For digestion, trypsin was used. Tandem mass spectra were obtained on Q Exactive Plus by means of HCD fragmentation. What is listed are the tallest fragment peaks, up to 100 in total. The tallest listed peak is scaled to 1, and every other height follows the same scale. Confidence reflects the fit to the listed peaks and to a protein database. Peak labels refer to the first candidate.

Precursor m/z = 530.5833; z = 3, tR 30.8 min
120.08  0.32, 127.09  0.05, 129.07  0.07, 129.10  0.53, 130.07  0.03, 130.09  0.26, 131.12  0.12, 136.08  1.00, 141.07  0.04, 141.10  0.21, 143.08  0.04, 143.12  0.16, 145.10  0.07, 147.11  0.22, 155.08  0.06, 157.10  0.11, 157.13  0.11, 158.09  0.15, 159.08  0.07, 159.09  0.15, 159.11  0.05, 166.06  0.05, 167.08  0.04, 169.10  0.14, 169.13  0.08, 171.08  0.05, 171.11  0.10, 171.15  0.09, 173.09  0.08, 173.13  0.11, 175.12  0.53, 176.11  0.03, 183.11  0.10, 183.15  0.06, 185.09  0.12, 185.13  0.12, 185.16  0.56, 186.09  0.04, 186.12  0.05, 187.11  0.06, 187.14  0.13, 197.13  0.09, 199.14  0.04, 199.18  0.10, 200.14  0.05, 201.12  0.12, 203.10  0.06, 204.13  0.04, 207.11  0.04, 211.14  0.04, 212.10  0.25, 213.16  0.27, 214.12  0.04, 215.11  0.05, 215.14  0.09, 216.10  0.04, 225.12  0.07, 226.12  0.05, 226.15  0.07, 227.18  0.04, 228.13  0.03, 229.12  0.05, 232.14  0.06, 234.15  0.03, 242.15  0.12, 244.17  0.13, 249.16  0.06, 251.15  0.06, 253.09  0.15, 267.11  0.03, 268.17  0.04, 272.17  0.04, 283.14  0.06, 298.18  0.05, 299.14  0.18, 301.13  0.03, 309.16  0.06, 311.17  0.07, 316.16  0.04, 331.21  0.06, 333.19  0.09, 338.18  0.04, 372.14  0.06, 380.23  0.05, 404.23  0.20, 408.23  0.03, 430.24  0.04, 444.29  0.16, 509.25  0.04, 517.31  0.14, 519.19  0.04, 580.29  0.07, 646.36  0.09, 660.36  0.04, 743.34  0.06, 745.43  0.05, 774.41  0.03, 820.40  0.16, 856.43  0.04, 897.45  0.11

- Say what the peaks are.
  136.08: immonium Y, 175.12: y1, 404.23: y4, 299.14: a2, 158.09: y1-NH3, 517.31: y5, 646.36: y6, 333.19: y3, 232.14: y2, 745.43: y7, 215.11: y2-NH3, 316.16: y3-NH3, 519.19: internal HDHE

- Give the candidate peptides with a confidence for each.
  {"YYHDHEVEIATGR": 0.99}